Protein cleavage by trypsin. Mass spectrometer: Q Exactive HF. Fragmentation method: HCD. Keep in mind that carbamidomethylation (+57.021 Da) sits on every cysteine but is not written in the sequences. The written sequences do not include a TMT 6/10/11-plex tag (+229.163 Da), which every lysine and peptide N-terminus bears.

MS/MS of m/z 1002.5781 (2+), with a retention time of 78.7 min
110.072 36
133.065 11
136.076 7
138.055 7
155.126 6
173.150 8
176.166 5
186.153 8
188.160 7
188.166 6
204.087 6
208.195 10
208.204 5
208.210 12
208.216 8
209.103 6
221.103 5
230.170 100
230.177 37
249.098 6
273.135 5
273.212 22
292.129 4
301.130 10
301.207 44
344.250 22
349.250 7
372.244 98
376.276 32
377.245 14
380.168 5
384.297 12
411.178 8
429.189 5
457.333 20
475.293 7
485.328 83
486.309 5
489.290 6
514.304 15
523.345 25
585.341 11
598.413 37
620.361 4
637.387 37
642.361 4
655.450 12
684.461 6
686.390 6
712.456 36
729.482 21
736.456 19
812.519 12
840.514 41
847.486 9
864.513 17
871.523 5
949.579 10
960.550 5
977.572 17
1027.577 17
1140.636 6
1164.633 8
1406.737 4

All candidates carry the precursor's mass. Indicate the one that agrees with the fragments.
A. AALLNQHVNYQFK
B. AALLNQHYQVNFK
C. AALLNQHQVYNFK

Choice B, AALLNQHYQVNFK.

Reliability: near certain, 99%
Assigned peaks: 376.28: y(1), 523.35: y(2), 637.39: y(3), 736.46: y(4), 864.51: y(5), 1027.58: y(6), 1164.63: y(7), 1406.74: y(9), 301.21: b(1), 372.24: b(2), 485.33: b(3), 598.41: b(4), 712.46: b(5), 840.51: b(6), 977.57: b(7), 489.29: b(7)++, 1140.64: b(8), 620.36: y(3)-NH3, 847.49: y(5)-NH3, 960.55: b(7)-NH3, 273.21: a(1), 344.25: a(2), 457.33: a(3), 684.46: a(5), 812.52: a(6), 949.58: a(7), 273.14: internal HY-CO, 292.13: internal YQ, 301.13: internal HY, 380.17: internal NQH, 429.19: internal QHY, 110.07: immonium H, 136.08: immonium Y, 230.17: intact tag